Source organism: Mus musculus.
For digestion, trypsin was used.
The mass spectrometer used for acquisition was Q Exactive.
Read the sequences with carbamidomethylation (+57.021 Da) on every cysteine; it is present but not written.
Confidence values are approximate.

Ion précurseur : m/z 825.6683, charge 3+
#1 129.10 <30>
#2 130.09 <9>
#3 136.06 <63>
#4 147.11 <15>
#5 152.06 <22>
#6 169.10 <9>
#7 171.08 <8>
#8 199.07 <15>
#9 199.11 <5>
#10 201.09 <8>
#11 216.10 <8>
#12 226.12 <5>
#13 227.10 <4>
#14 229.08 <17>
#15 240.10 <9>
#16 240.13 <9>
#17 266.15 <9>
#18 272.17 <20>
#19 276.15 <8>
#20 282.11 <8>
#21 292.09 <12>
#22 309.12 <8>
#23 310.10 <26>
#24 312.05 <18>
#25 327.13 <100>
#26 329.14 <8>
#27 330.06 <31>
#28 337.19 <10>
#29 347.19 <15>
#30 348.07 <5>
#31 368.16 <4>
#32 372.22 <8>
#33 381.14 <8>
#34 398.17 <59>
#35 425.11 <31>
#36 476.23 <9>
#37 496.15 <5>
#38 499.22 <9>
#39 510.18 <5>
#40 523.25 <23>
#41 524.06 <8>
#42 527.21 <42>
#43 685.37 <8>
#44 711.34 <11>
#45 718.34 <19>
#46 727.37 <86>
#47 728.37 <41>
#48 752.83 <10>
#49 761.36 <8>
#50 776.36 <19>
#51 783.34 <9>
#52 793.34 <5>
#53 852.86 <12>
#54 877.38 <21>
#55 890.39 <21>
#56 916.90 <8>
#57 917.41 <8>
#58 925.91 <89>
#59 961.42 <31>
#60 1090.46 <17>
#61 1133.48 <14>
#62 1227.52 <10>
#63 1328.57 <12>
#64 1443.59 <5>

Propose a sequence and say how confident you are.
S[+79.9663]EQAEPPAAADTHEAGDQNEAEK [0.99]

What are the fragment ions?
129.10,y1-H2O
130.09,y1-NH3
147.11,y1
169.10,int(PA)
199.07,b2-H3PO4
199.11,int(EP-CO)
201.09,int(AE)
227.10,int(EP)
240.13,int(PAA)
266.15,int(PPA)
276.15,y2
327.13,b3-H3PO4
329.14,int(EQA)
337.19,int(PPAA)
347.19,y3
368.16,int(THE)
398.17,b4-H3PO4
425.11,b3
476.23,y4
496.15,b4
523.25,int(PPAAAD)
527.21,b5-H3PO4
718.34,y6
793.34,y15++
877.38,y17++
890.39,y8
916.90,y18-H2O++
925.91,y18++
961.42,y9
1090.46,y10
1227.52,y11
1328.57,y12
1443.59,y13

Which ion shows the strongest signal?
Ion: b3-H3PO4. m/z: 327.13. Corresponds to the first 3 residues (SEQ), charge 1+ after loss of phosphoric acid.

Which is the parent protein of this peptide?
Na(+)/H(+) exchange regulatory cofactor NHE-RF1 (Nherf1, P70441), residues 117 to 139 (not unique: other genes encoding it, 1).

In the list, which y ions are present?
y1, y2, y3, y4, y6, y8, y9, y10, y11, y12, y13, y15, y17 and y18.

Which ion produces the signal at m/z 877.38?
Peak m/z 877.38 -> y17++: the last 17 residues (PAAADTHEAGDQNEAEK), charge 2+.